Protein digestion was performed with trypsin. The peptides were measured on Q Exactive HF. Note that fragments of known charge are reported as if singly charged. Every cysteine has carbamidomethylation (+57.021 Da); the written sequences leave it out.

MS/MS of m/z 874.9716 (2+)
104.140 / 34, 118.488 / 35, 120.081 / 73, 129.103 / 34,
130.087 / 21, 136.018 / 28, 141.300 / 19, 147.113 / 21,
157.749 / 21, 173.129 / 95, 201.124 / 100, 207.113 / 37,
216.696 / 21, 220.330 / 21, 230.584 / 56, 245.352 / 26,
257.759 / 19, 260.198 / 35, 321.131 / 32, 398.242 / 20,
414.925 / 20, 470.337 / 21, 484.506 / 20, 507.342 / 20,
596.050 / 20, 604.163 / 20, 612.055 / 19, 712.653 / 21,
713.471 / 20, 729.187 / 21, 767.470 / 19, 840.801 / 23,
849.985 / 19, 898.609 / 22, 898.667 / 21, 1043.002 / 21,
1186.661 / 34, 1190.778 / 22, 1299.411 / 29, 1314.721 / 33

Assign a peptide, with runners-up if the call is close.
SLSFQDMNLSRPLLK
Match confidence: confident

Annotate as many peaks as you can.
120.08	Imm-F
129.10	y1-H2O
130.09	y1-NH3
147.11	y1
173.13	a2
201.12	b2
260.20	y2
470.34	y4
713.47	y6
1186.66	y10
1314.72	y11